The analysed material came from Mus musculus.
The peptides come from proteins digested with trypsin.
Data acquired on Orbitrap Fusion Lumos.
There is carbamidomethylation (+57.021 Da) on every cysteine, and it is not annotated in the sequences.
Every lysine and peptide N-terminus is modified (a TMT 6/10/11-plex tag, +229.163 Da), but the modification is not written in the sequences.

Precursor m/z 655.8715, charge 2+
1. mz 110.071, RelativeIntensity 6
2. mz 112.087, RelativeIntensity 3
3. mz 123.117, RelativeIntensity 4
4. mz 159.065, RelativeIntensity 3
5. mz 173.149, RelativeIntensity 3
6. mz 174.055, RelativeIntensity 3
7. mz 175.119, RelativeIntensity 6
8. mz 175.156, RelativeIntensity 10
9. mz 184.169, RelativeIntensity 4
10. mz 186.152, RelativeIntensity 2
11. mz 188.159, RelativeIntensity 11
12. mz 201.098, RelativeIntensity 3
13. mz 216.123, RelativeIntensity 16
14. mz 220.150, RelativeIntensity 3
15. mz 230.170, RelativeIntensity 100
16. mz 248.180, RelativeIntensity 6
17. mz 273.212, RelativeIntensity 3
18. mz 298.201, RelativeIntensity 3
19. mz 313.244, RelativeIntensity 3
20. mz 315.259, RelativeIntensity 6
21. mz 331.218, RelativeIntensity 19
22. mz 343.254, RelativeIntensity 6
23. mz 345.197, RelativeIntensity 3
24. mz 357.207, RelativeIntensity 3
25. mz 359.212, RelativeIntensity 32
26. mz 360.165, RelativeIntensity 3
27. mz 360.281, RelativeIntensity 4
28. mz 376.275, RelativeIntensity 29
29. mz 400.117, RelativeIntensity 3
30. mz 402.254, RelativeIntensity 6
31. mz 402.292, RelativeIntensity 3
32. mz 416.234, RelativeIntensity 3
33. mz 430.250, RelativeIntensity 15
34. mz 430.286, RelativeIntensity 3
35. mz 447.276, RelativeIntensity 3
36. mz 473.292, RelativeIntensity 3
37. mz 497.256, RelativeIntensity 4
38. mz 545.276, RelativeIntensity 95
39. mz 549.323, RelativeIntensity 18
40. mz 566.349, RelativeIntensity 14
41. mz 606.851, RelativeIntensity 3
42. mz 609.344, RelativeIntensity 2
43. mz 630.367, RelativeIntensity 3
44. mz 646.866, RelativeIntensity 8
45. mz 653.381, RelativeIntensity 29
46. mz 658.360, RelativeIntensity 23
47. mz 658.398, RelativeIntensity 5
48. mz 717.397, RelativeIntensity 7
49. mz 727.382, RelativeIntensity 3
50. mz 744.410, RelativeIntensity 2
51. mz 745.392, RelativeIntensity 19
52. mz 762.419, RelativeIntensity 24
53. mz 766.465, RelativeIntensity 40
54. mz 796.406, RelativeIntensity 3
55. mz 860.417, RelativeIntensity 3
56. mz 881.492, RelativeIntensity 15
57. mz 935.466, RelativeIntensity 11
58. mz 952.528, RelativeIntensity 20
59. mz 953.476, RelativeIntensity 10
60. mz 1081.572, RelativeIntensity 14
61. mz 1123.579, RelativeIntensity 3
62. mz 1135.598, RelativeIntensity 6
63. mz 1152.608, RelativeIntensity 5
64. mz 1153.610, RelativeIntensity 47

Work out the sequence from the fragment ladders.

For precursor m/z 655.8715 and charge 2+: neutral mass 1309.728 Da.

In the y series, reading runs from the C-terminus and begins at water plus a proton (19.018):
y1 376.275: +357.257 = K(+229.16)
y2 566.349: +190.074 = W(+3.99)
y3 653.381: +87.032 = S
y4 766.465: +113.084 = L/I
y5 881.492: +115.027 = D
y6 952.528: +71.036 = A
Mass difference, last y ion to MH+: 358.21 = E with the terminal +229.16

b series, N-terminal end first, starting from the mass of a proton (1.007):
b1 359.212: +358.205 = E with the terminal +229.16
b2 430.250: +71.038 = A
b3 545.276: +115.026 = D
b4 658.360: +113.084 = L/I
b5 745.392: +87.032 = S
b6 935.466: +190.074 = W(+3.99)
MH+ minus water minus the last b ion: 357.26 = K(+229.16)

EADLSW[Trp->Kynurenin]K is the matched peptide, and its calculated mass is 1309.728 Da. The steps do not tell L from I, so the letters chosen there are not shown by the ladders.

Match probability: 0.90
Identified fragments: 230.170 [tag ion]; 331.218 [a_1+]; 359.212 [b_1+]; 376.275 [y_1+]; 402.254 [a_2+]; 430.250 [b_2+]; 545.276 [b_3+]; 549.323 [y_2-NH3+]; 566.349 [y_2+]; 630.367 [a_4+]; 646.866 [parent-H2O++]; 653.381 [y_3+]; 658.360 [b_4+]; 717.397 [a_5+]; 727.382 [b_5-H2O+]; 745.392 [b_5+]; 766.465 [y_4+]; 881.492 [y_5+]; 935.466 [b_6+]; 952.528 [y_6+]